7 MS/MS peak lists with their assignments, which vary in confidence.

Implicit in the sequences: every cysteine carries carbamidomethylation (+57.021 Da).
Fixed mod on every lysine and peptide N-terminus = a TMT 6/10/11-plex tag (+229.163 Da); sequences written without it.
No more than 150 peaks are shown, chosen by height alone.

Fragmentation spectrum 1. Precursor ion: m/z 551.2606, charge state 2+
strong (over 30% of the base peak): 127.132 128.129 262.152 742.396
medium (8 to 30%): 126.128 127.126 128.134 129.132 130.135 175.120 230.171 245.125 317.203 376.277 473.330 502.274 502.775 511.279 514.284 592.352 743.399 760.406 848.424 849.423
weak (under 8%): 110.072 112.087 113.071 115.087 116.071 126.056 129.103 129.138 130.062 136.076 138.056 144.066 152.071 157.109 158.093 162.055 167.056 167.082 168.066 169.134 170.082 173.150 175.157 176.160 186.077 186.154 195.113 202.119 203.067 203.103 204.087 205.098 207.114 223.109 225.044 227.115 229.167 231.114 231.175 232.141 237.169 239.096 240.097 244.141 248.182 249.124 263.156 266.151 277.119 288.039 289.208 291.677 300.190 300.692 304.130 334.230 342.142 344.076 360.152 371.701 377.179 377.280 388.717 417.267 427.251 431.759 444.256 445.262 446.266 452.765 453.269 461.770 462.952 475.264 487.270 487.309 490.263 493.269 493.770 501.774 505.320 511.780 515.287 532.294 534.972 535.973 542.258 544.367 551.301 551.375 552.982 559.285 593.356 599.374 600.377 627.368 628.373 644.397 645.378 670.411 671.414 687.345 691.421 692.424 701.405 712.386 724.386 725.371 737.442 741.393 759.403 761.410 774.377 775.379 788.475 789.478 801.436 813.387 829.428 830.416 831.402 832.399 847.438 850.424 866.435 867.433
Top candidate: SQS[Phospho]LDSR
Conf.: almost certain, 99%
Alternative assignments: none
Mods: phosphorylation on S3 | Calculated mass: 1100.5066 Da | Precursor error: +0.0 ppm | From protein: Cingulin (Cgn, P59242) | Species: Mus musculus | Precursor neutral mass: 1100.507 Da
Identified fragments:
262.152 y2
128.129 reporter ion
742.396 b5-H3PO4
127.132 reporter ion
502.274 parent-H3PO4²⁺
230.171 cleaved tag
127.126 reporter ion
126.128 reporter ion
129.132 reporter ion
175.120 y1
130.135 reporter ion
502.775 parent-H3PO4²⁺ iso1
743.399 b5-H3PO4 iso1
128.134 reporter ion
317.203 b1
514.284 b3-H3PO4
245.125 y2-NH3
158.093 y1-NH3
129.138 reporter ion
263.156 y2 iso1
445.262 b2
627.368 b4-H3PO4
112.087 imm R-NH3
244.141 y2-H2O
289.208 a1
417.267 a2
490.263 y4
377.179 y3
360.152 y3-NH3
829.428 b6-H3PO4
559.285 y5-H3PO4
628.373 b4-H3PO4 iso1
687.345 y6-H3PO4
231.175 cleaved tag iso1
515.287 b3-H3PO4 iso1
542.258 parent-H2O²⁺
427.251 b2-H2O
446.266 b2 iso1
203.067 DS internal
157.109 y1-H2O

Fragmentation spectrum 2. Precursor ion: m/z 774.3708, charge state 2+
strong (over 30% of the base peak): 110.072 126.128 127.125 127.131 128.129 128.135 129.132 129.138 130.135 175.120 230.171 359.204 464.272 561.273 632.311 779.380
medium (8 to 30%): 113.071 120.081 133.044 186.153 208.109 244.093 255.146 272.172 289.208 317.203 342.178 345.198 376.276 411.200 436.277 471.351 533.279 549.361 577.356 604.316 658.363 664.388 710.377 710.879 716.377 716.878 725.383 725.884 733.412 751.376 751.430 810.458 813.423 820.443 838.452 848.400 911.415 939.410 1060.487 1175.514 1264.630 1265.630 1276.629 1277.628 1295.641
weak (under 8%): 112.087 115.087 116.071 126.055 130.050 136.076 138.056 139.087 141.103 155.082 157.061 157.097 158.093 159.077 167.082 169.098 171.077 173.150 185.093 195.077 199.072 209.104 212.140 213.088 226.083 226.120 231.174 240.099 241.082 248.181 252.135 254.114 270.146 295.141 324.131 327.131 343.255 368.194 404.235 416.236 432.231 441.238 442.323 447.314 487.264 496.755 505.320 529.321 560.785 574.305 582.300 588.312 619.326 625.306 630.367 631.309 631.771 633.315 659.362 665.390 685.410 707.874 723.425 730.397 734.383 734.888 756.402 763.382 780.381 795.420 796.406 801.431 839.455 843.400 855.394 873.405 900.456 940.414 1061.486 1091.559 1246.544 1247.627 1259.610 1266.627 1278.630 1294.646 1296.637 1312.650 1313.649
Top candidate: SFISSSPSS[Phospho]PSR
Conf.: more likely than not, 75%
Alternative assignments: SFISSSPS[Phospho]SPSR - less likely, 10%; SFISSS[Phospho]PSSPSR - less likely, 10%
Same sequence; the site is what is uncertain.
From protein: Sorbin and SH3 domain-containing protein 2 (Sorbs2, Q3UTJ2) | Species: Mus musculus | Precursor neutral mass: 1546.727 Da
Identified fragments (top candidate):
128.129 reporter ion
230.171 cleaved tag
127.125 reporter ion
127.131 reporter ion
126.128 reporter ion
129.132 reporter ion
128.135 reporter ion
130.135 reporter ion
359.204 y3
464.272 b2
175.120 y1
129.138 reporter ion
120.081 imm F
317.203 b1
577.356 b3
838.452 b6
820.443 b6-H2O
436.277 a2
664.388 b4
549.361 a3
289.208 a1
810.458 a6
342.178 y3-NH3
725.383 parent-H3PO4²⁺
733.412 b5-H2O
725.884 parent-H3PO4²⁺ iso1
158.093 y1-NH3
839.455 b6 iso1
112.087 imm R-NH3
231.174 cleaved tag iso1
873.405 y9-H3PO4
1091.559 b9-H3PO4
665.390 b4 iso1

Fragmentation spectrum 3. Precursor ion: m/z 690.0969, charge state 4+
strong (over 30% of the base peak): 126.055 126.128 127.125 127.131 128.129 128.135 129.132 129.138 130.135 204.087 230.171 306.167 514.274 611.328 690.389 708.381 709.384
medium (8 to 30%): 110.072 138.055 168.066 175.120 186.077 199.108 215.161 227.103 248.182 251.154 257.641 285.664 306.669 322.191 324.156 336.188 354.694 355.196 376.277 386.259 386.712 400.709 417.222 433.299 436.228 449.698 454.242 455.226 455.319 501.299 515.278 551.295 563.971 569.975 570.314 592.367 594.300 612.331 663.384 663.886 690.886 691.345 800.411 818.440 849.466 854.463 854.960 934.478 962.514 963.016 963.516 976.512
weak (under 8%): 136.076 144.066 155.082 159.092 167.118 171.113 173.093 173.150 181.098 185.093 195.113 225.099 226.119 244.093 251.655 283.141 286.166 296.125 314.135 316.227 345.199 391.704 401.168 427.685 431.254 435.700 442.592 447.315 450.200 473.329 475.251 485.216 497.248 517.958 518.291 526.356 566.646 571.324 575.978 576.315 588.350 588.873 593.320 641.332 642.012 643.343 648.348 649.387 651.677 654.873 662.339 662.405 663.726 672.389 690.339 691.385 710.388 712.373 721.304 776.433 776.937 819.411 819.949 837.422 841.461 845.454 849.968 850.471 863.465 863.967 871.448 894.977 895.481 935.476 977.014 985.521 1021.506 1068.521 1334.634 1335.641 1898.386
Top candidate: RDS[Phospho]TEAPKPESSPEPPPGQGR
Conf.: highly likely, 85%
Alternative assignments: RDST[Phospho]EAPKPESSPEPPPGQGR - less likely, 15%
Same sequence; the site is what is uncertain.
Mods: phosphorylation on S3 | Calculated mass: 2756.3536 Da | Precursor error: +1.8 ppm | From protein: Integrator complex subunit 1 (Ints1, Q6P4S8) | Species: Mus musculus | Precursor neutral mass: 2756.358 Da
Identified fragments (top candidate):
708.381 y7
514.274 y5
611.328 y6
306.167 y6²⁺
128.129 reporter ion
230.171 cleaved tag
127.131 reporter ion
126.128 reporter ion
130.135 reporter ion
127.125 reporter ion
128.135 reporter ion
129.132 reporter ion
709.384 y7 iso1
129.138 reporter ion
354.694 y7²⁺
227.103 PE internal
285.664 b3-H3PO4²⁺
199.108 PE-CO internal
612.331 y6 iso1
515.278 y5 iso1
251.154 b2²⁺
594.300 y6-NH3
306.669 y6²⁺ iso1
257.641 y5²⁺
175.120 y1
663.384 b8-H3PO4²⁺
455.319 PK internal
449.698 b5²⁺
934.478 y9
663.886 b8-H3PO4²⁺ iso1
400.709 b5-H3PO4²⁺
336.188 b4-H3PO4²⁺
976.512 b14-H3PO4²⁺
355.196 y7²⁺ iso1
436.228 b6-H3PO4²⁺
501.299 b2
417.222 y4
324.156 PEP internal
800.411 b5-H3PO4
776.433 b10-H3PO4²⁺
497.248 y5-NH3
977.014 b14-H3PO4²⁺ iso1
776.937 b10-H3PO4²⁺ iso1
863.465 b12-H3PO4²⁺
863.967 b12-H3PO4²⁺ iso1
819.949 b11-H3PO4²⁺
710.388 y7 iso2
283.141 PGQ internal
195.113 PP internal
1334.634 y13
819.411 y8-H2O
712.373 b8²⁺
485.216 b6²⁺
155.082 PG internal
1335.641 y13 iso1
251.655 b2²⁺ iso1
185.093 SP internal
167.118 PP-CO internal
837.422 y8
895.481 y15²⁺ iso1
526.356 APK internal
894.977 y15²⁺
401.168 PESS internal
450.200 b5²⁺ iso1
314.135 PES internal
871.448 b6-H3PO4
296.125 PES-H2O internal
286.166 b3-H3PO4²⁺ iso1
935.476 y9 iso1
475.251 b8³⁺
1021.506 y10

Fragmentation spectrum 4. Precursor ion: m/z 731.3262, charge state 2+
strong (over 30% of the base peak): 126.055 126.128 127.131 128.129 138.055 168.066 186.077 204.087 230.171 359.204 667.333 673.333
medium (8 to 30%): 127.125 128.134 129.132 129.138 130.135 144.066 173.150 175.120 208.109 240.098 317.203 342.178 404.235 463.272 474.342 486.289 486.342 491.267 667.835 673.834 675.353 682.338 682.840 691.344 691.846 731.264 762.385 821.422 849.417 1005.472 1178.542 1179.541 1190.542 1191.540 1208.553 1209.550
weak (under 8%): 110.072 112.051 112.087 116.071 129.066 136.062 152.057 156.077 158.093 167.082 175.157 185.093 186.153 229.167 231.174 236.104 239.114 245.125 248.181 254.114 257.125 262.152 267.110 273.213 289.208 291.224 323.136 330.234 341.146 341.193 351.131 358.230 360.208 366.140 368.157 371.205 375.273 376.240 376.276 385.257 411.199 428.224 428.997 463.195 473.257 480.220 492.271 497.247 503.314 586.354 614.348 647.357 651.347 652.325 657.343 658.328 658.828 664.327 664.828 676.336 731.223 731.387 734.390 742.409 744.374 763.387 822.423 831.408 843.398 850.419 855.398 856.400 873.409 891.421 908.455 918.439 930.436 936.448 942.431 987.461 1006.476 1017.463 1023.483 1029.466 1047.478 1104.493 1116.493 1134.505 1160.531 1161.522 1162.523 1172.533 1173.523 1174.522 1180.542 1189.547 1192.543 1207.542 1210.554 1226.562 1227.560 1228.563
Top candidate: SSSPSSSSS[Phospho]PSR
Conf.: highly likely, 90%
Alternative assignments: SSSPSSSS[Phospho]SPSR - less likely, 5%
Same sequence; the site is what is uncertain.
Mods: phosphorylation on S9 | Calculated mass: 1460.6347 Da | Precursor error: +2.1 ppm | From protein: Apoptotic chromatin condensation inducer in the nucleus (Acin1, Q9JIX8) | Species: Mus musculus | Precursor neutral mass: 1460.638 Da
Identified fragments (top candidate):
128.129 reporter ion
127.131 reporter ion
230.171 cleaved tag
126.128 reporter ion
359.204 y3
127.125 reporter ion
682.338 parent-H3PO4²⁺
491.267 b3
129.132 reporter ion
175.120 y1
128.134 reporter ion
682.840 parent-H3PO4²⁺ iso1
129.138 reporter ion
130.135 reporter ion
317.203 b1
849.417 b7
463.272 a3
404.235 b2
762.385 b6
675.353 b5
342.178 y3-NH3
1005.472 b9-H3PO4
821.422 a7
289.208 a1
376.240 a2
734.390 a6
831.408 b7-H2O
473.257 b3-H2O
158.093 y1-NH3
744.374 b6-H2O
873.409 y9-H3PO4
112.087 imm R-NH3
341.193 y3-H2O
850.419 b7 iso1
245.125 y2-NH3
428.224 y4-H3PO4
360.208 y3 iso1
231.174 cleaved tag iso1
918.439 b8-H2O
1047.478 y11-H3PO4
647.357 a5
908.455 a8
262.152 y2
657.343 b5-H2O
1006.476 b9-H3PO4 iso1
492.271 b3 iso1
936.448 b8
763.387 b6 iso1
1189.547 b11-H3PO4
822.423 a7 iso1

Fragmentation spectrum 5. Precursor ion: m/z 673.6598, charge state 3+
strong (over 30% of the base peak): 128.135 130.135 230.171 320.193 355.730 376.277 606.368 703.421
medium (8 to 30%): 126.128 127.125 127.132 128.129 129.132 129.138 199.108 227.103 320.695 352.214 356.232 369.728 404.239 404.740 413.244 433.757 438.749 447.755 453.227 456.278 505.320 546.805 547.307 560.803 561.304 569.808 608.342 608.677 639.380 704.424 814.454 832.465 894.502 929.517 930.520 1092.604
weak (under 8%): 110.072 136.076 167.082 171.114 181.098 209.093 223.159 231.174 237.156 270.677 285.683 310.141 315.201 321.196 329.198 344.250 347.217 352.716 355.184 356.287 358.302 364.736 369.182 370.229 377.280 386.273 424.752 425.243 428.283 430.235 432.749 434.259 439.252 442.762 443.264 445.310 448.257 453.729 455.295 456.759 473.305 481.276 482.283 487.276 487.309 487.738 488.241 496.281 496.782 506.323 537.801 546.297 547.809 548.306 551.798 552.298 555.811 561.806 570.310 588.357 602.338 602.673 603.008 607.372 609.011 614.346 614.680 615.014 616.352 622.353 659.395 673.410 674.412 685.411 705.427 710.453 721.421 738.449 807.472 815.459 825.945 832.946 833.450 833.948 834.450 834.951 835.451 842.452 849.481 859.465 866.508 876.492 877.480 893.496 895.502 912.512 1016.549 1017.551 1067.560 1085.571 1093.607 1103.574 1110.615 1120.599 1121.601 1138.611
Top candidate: RSPS[Phospho]VS[Phospho]SPEPTEK
Conf.: more likely than not, 70%
Alternative assignments: RSPS[Phospho]VSS[Phospho]PEPTEK - less likely, 30%
Same sequence; the site is what is uncertain.
From protein: Serine/arginine repetitive matrix protein 2 (Srrm2, Q8BTI8) | Species: Mus musculus | Precursor neutral mass: 2017.958 Da
Identified fragments (top candidate):
703.421 y4
320.193 b4-H3PO4²⁺
130.135 reporter ion
376.277 y1
606.368 y3
128.135 reporter ion
230.171 cleaved tag
129.138 reporter ion
505.320 y2
129.132 reporter ion
704.424 y4 iso1
128.129 reporter ion
929.517 y6
369.728 b5-H3PO4²⁺
126.128 reporter ion
127.132 reporter ion
127.125 reporter ion
320.695 b4-H3PO4²⁺ iso1
352.214 y4²⁺
199.108 PT internal
814.454 y5-H2O
456.278 b2-NH3
227.103 PE internal
832.465 y5
453.227 b6-H3PO4²⁺
639.380 b4-H3PO4
930.520 y6 iso1
607.372 y3 iso1
386.273 b1
370.229 b5-H3PO4²⁺ iso1
171.114 PT-CO internal
377.280 y1 iso1
685.411 y4-H2O
738.449 b5-H3PO4
705.427 y4 iso2
506.323 y2 iso1
1016.549 y7
237.156 b2²⁺
1085.571 y8-H3PO4
815.459 y5-H2O iso1
352.716 y4²⁺ iso1
473.305 b2
487.309 y2-H2O
455.295 b2-H2O
445.310 a2
369.182 b4²⁺
231.174 cleaved tag iso1
209.093 PE-H2O internal
321.196 b4-H3PO4²⁺ iso2
1017.551 y7 iso1
453.729 b6-H3PO4²⁺ iso1
181.098 PT-H2O internal
588.357 y3-H2O
285.683 b3²⁺

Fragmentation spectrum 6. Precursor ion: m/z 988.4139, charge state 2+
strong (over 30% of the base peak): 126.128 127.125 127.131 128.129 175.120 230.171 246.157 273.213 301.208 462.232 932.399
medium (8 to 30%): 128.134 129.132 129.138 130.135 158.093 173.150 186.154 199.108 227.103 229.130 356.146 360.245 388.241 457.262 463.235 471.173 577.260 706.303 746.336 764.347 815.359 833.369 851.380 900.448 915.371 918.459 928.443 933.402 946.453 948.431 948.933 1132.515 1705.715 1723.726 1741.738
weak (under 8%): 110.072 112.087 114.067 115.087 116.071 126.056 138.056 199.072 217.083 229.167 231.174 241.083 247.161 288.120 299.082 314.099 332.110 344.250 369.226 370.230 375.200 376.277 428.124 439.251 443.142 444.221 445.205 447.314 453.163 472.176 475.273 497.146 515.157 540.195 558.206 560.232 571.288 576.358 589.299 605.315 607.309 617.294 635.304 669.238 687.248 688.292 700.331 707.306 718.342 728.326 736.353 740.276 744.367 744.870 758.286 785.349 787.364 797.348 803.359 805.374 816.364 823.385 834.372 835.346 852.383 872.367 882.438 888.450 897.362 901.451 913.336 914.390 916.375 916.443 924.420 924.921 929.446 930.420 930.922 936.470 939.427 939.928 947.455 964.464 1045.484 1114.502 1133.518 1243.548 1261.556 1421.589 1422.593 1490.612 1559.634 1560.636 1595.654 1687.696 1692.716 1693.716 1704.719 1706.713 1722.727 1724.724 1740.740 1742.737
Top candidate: ASSCES[Phospho]IPEEDSEAR
Conf.: more likely than not, 65%
Alternative assignments: ASS[Phospho]CESIPEEDSEAR - less likely, 35%
Same sequence; the site is what is uncertain.
From protein: A-kinase anchor protein SPHKAP (Sphkap, Q6NSW3) | Species: Mus musculus | Precursor neutral mass: 1974.813 Da
Identified fragments (top candidate):
127.125 reporter ion
126.128 reporter ion
230.171 cleaved tag
462.232 y4
128.129 reporter ion
246.157 y2
127.131 reporter ion
932.399 y8
175.120 y1
301.208 b1
273.213 a1
833.369 b6-H3PO4
227.103 PE internal
471.173 PEED internal
457.262 b3-H2O
130.135 reporter ion
577.260 y5
706.303 y6
356.146 PEE internal
933.402 y8 iso1
388.241 b2
229.130 y2-NH3
158.093 y1-NH3
129.132 reporter ion
199.108 PE-CO internal
764.347 b5
946.453 b7-H3PO4
128.134 reporter ion
915.371 y8-NH3
463.235 y4 iso1
746.336 b5-H2O
129.138 reporter ion
360.245 a2
1045.484 y9
444.221 y4-H2O
217.083 SE internal
736.353 a5
314.099 EDS-H2O internal
112.087 imm R-NH3
939.427 parent-H3PO4²⁺
558.206 PEEDS internal
913.336 b6-H2O
687.248 PEEDSE internal
834.372 b6-H3PO4 iso1
475.273 b3
939.928 parent-H3PO4²⁺ iso1
231.174 cleaved tag iso1
375.200 y3
617.294 b4-H2O
560.232 y5-NH3
635.304 b4
199.072 SE-H2O internal
1490.612 y13-H3PO4
332.110 EDS internal
607.309 a4
445.205 y4-NH3
707.306 y6 iso1
288.120 SEA internal
835.346 y7
688.292 y6-H2O
947.455 b7-H3PO4 iso1
914.390 y8-H2O
1243.548 y11-H3PO4
247.161 y2 iso1
472.176 PEED internal iso1
916.375 y8-NH3 iso1
1114.502 y10-H3PO4

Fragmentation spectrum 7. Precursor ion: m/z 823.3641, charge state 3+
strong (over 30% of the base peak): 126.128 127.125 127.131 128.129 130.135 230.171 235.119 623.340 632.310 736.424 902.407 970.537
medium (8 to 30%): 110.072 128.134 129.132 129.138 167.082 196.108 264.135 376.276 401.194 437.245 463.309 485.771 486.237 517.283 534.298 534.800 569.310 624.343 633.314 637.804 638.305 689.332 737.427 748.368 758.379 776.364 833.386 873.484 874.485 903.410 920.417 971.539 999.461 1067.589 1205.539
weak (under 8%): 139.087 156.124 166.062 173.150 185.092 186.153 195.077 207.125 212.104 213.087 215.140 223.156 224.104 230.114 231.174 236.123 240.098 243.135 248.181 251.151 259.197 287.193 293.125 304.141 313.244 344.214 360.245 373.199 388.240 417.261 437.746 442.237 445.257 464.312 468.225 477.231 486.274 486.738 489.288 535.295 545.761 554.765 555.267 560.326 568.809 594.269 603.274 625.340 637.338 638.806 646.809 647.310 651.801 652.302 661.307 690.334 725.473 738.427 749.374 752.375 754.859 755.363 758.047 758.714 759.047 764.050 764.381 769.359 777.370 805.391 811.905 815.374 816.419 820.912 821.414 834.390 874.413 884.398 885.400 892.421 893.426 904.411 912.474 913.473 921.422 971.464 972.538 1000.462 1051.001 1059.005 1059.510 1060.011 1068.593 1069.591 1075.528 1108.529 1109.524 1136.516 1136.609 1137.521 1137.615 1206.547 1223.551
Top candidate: GTEDGSGS[Phospho]PHS[Phospho]PPHLCSK
Conf.: almost certain, 99%
Alternative assignments: none
Mods: phosphorylation on S8 and phosphorylation on S11 | Calculated mass: 2467.0646 Da | Precursor error: +2.4 ppm | From protein: Serine/threonine-protein kinase WNK1 (Wnk1, P83741) | Species: Mus musculus | Precursor neutral mass: 2467.070 Da
Identified fragments:
128.129 reporter ion
127.131 reporter ion
127.125 reporter ion
623.340 y3
126.128 reporter ion
230.171 cleaved tag
632.310 b4
736.424 y4
235.119 PH internal
902.407 b8-H3PO4
130.135 reporter ion
970.537 y6
110.072 imm H
873.484 y5
534.298 y7²⁺
463.309 y2
128.134 reporter ion
376.276 y1
129.132 reporter ion
903.410 b8-H3PO4 iso1
624.343 y3 iso1
437.245 y5²⁺
971.539 y6 iso1
1067.589 y7
737.427 y4 iso1
776.364 b6
833.386 b7
689.332 b5
534.800 y7²⁺ iso1
633.314 b4 iso1
129.138 reporter ion
874.485 y5 iso1
999.461 b9-H3PO4
569.310 y8-H3PO4²⁺ iso1
517.283 b3
485.771 y6²⁺
748.368 a6
437.746 y5²⁺ iso1
287.193 b1
207.125 PH-CO internal
388.240 b2
568.809 y8-H3PO4²⁺
251.151 HL internal
1068.593 y7 iso1
489.288 a3
223.156 y2-H2O²⁺
1000.462 b9-H3PO4 iso1
777.370 b6 iso1
834.390 b7 iso1
360.245 a2
231.174 cleaved tag iso1
486.274 y6²⁺ iso1
1137.615 y8-H3PO4 iso1
1136.609 y8-H3PO4
690.334 b5 iso1
236.123 PH internal iso1
738.427 y4 iso2
972.538 y6 iso2
445.257 PPHL internal
749.374 a6 iso1
625.340 y3 iso2
535.295 y7²⁺ iso2
464.312 y2 iso1
1136.516 b10-H3PO4
259.197 a1
1137.521 b10-H3PO4 iso1
637.338 y9-H3PO4²⁺
815.374 b7-H2O
769.359 y11-H3PO4²⁺
1069.591 y7 iso2
805.391 a7
904.411 b8-H3PO4 iso2

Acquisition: Organism: Mus musculus. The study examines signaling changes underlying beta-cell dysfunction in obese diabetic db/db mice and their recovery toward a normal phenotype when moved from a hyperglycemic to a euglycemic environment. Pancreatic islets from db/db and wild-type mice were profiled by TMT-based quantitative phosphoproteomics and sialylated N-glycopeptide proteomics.